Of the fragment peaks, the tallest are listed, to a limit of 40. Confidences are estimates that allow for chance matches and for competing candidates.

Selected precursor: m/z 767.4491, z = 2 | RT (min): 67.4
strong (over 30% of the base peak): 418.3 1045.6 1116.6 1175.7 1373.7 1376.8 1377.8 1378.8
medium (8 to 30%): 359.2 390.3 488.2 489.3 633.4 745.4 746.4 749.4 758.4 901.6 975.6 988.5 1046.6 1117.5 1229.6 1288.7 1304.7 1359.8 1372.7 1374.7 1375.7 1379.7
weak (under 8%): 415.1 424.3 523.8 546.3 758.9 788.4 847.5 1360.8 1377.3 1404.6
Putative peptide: [+304.2071]-LAGSLTQAEIAR (confidence 99%)
Modified residues: a TMTpro tag on the N-terminus | Chemical formula: C60[13C]7H117N17[15N]2O21 | Calculated mass: 1532.8847 Da | Share of listed intensity explained: 48% | Cleavages seen: 11 of 11 | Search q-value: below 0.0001 | Source protein: N-acetylmannosamine kinase (KY5_6182, A0A291QHB2) | Protein positions: 24-35 | Species: Streptomyces formicae | Neutral mass: 1532.884 Da | Residues the ladder does not order: none
Fragment annotation: 1116.6 y(11) | 1045.6 y(10) | 418.3 b(1) | 1175.7 b(9) | 758.4 parent-H2O^2+ | 746.4 b(5) | 489.3 b(2) | 1359.8 b(11) | 390.3 a(1) | 975.6 b(7) | 988.5 y(9) | 901.6 y(8) | 488.2 y(4) | 359.2 y(3) | 633.4 b(4) | 1288.7 b(10) | 1117.5 y(11) iso1 | 788.4 y(7) | 847.5 b(6) | 546.3 b(3) | 1360.8 b(11) iso1

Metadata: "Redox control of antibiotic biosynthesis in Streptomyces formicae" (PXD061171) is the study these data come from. Source organism: Streptomyces formicae. Recorded for this sample: material: whole-cell biomass; medium: SFM agar; time: 5 days growth. Digestion: trypsin. Note that the data were acquired on Orbitrap Eclipse with CID fragmentation. Fragment m/z values are accurate only to about 0.5.